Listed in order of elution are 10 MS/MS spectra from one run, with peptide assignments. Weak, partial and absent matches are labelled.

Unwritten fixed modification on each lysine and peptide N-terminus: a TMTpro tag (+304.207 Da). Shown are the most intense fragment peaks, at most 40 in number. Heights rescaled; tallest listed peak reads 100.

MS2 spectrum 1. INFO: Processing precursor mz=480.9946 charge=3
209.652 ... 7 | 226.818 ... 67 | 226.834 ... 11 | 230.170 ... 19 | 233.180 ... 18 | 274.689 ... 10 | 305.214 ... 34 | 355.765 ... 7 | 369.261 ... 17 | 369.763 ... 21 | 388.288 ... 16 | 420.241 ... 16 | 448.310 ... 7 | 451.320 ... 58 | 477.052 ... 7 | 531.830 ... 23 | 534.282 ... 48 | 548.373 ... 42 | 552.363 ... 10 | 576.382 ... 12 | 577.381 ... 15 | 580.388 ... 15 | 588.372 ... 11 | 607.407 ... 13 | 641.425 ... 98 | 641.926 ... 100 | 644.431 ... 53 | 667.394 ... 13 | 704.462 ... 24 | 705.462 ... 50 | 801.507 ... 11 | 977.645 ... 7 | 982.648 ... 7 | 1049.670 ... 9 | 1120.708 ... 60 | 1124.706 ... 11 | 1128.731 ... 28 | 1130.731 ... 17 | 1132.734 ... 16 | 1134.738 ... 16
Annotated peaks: no ion series assigned
Best hit: none found
Observed mass: 1439.962 Da

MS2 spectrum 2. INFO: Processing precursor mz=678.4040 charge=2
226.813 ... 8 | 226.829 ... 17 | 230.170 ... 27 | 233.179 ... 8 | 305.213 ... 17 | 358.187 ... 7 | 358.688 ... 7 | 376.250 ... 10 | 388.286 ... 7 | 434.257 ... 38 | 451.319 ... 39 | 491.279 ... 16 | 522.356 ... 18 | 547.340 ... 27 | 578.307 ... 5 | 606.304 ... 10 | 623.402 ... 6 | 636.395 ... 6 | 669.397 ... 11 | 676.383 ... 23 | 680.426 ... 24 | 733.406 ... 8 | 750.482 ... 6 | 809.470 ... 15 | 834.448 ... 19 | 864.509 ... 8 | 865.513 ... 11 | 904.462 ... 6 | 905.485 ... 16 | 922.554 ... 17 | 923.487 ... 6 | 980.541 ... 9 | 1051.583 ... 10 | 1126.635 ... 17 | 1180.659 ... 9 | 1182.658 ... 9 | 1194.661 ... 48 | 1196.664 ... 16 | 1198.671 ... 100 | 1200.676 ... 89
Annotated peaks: y1+ (451.319); y2+ (522.356); y3+ (623.402); y4+ (680.426); y5+ (809.470); y6+ (922.554); b1+ (434.257); b2+ (547.340); b3+ (676.383); b4+ (733.406); b5+ (834.448); b6+ (905.485); parent-H2O++ (669.397); intact tag (305.213)
Best hit: EIEGTAK (confidence 0.95)
PTMs: only the fixed ones
Elemental formula: C47[13C]14H104N10[15N]4O19
Protein match: Uncharacterized protein (Bd3440, Q6MHU6)
Location: 147-153
Observed mass: 1354.793 Da

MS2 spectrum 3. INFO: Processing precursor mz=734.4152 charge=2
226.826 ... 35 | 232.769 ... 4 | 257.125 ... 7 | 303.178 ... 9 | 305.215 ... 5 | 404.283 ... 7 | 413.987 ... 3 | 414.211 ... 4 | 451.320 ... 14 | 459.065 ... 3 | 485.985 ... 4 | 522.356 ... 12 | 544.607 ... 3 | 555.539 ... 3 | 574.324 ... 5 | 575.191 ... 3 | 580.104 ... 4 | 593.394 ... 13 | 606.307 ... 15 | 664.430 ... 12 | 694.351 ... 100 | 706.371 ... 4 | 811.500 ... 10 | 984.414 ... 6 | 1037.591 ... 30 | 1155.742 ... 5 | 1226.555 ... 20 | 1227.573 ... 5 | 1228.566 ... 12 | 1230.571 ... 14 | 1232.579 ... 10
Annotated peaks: no ion series assigned
Best hit: unknown
Observed mass: 1466.816 Da

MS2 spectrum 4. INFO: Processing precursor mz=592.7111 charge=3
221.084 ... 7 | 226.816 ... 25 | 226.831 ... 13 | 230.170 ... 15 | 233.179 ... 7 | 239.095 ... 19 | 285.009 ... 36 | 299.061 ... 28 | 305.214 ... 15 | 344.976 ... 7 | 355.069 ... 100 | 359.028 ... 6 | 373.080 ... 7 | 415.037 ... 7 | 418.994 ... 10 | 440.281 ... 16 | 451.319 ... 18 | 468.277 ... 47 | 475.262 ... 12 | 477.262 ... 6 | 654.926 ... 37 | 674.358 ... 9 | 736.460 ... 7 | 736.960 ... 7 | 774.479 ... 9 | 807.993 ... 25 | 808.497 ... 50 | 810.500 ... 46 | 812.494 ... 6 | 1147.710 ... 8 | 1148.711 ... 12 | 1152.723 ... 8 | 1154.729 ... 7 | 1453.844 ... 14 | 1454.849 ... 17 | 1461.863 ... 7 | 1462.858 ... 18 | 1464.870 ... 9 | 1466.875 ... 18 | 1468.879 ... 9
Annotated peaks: no ion series assigned
Best hit: no reliable match
Observed mass: 1775.111 Da

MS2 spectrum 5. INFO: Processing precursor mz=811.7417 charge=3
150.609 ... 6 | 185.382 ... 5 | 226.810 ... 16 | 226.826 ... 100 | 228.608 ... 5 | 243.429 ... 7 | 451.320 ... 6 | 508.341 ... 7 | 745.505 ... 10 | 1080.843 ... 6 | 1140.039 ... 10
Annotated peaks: no ion series assigned
Best hit: no reliable match
Observed mass: 2432.203 Da

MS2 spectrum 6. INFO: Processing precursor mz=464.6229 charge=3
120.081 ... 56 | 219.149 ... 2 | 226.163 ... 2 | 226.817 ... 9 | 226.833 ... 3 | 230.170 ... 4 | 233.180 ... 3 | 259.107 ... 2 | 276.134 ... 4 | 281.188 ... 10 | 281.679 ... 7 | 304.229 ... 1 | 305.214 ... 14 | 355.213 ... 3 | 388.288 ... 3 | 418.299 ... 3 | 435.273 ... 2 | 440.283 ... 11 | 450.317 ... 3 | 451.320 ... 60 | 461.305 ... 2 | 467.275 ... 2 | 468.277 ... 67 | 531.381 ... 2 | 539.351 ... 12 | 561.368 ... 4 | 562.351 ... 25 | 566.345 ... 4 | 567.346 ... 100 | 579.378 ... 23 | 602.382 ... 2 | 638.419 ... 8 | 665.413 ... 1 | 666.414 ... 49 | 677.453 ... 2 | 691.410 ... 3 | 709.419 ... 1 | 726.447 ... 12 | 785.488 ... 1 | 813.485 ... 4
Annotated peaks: no ion series assigned
Best hit: no confident match
Observed mass: 1390.847 Da

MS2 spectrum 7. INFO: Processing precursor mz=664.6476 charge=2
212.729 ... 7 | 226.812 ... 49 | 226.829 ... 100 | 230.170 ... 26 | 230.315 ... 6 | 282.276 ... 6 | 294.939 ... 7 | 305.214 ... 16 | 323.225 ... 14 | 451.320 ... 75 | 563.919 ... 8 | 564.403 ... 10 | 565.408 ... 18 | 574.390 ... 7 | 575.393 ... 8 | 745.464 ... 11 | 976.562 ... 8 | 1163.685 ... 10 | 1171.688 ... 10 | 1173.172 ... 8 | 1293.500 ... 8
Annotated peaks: no ion series assigned
Best hit: no reliable match
Observed mass: 1327.281 Da

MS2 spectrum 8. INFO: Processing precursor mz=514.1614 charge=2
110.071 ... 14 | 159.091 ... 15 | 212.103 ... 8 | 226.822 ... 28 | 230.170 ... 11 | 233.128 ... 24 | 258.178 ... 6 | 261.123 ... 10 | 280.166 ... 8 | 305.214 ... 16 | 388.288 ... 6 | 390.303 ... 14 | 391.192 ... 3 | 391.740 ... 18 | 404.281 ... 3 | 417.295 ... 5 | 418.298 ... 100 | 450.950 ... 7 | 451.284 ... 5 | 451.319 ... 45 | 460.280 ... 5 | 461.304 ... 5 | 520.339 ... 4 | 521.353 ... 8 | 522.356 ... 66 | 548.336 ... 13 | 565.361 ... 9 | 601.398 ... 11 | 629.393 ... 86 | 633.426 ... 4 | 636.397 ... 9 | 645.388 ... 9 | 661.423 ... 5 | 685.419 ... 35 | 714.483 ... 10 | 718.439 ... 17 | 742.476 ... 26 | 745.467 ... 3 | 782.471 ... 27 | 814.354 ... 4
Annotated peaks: no ion series assigned
Best hit: unassigned
Observed mass: 1026.308 Da

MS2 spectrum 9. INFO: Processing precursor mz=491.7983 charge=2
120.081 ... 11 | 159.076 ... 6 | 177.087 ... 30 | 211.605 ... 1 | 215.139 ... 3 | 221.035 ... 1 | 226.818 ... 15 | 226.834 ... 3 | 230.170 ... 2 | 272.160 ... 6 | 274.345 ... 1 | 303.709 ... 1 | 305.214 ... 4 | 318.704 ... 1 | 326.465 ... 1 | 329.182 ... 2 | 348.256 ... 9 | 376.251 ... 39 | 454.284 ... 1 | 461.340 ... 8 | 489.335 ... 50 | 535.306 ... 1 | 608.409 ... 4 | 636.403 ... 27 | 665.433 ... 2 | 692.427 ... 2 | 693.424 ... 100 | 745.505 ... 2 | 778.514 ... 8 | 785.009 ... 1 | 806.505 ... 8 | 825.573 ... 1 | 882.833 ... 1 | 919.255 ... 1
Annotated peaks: y2+ (177.087); b1+ (376.251); b2+ (489.335); b3+ (636.403); b4+ (693.424); b5+ (806.505); y2-H2O+ (159.076); y3-H2O+ (272.160); y4-H2O+ (329.182); a1+ (348.256); a2+ (461.340); a3+ (608.409); a4+ (665.433); a5+ (778.514); int IT (215.139); imm(F) (120.081); intact tag (305.214)
Best hit: AIFGITG (confidence 0.70)
Observed mass: 981.582 Da

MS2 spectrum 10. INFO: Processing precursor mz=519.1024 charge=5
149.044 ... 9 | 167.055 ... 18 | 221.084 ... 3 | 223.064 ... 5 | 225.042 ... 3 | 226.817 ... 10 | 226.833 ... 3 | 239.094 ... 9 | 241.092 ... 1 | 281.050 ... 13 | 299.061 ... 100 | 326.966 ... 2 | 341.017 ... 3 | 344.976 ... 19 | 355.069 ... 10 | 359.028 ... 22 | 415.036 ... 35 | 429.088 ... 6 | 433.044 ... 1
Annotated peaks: no ion series assigned
Best hit: no reliable match
Observed mass: 2590.476 Da

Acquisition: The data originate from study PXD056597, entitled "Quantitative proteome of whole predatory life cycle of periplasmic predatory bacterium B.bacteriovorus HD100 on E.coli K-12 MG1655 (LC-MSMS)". The sample was sourced from Bdellovibrio bacteriovorus HD100. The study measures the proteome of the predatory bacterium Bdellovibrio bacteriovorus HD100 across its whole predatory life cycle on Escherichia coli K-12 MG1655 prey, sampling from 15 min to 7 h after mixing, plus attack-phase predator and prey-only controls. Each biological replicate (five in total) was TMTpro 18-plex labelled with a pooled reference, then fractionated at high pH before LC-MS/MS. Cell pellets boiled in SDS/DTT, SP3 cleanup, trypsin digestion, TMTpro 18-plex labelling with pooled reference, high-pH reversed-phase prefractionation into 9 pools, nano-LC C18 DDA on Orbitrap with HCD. The sample: strain: HD100 and K-12 MG1655; material: cell pellet; genotype: wild type; medium: Ca/HEPES buffer. Enzymatic digestion was performed using trypsin. The measurements were made on Orbitrap Fusion Lumos.